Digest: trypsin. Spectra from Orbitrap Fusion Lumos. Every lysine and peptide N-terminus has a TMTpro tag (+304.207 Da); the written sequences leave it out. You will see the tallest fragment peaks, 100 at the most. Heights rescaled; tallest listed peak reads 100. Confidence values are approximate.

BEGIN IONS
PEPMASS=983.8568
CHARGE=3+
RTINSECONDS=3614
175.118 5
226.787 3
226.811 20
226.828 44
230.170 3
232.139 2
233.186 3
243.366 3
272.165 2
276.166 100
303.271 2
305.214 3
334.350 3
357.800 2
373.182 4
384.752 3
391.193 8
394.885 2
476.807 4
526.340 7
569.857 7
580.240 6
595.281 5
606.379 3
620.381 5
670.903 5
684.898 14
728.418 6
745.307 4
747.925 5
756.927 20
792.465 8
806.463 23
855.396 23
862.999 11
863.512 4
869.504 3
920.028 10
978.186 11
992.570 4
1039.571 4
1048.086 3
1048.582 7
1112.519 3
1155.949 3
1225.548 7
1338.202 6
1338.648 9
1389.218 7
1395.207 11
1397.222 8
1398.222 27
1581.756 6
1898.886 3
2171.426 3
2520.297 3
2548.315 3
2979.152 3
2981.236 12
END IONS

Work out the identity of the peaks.
175.12 [y1+] | 276.17 [y2+] | 391.19 [y3+] | 595.28 [y5+] | 855.40 [y7+] | 1225.55 [y10+] | 1338.65 [y11+] | 1581.76 [y14+] | 1898.89 [y17+] | 476.81 [b4++] | 526.34 [b5++] | 569.86 [b6++] | 620.38 [b7++] | 684.90 [b8++] | 728.42 [b9++] | 756.93 [b10++] | 806.46 [b11++] | 863.00 [b12++] | 920.03 [b13++] | 1048.09 [b15++] | 373.18 [y3-H2O+] | 747.93 [b10-H2O++] | 1039.57 [b15-NH3++] | 978.19 [precursor-NH3+++] | 580.24 [int. PYGFN(+0.98)] | 305.21 [cleaved tag] | 1048.58 [b15++ iso1]

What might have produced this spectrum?
GKGTVSTESGVLNQQPYGFN(+0.98)TR
Probability: 0.99
Competing matches: nothing close

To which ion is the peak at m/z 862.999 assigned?
What appears at m/z 862.999 is b12++, namely the first 12 residues (GKGTVSTESGVL), charge 2+.

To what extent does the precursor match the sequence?
Theoretical m/z = 983.8569, thus error = -0.1 ppm.

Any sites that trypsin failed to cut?
The count is 1, after K2.

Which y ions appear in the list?
y1, y2, y3, y5, y7, y10, y11, y14 and y17.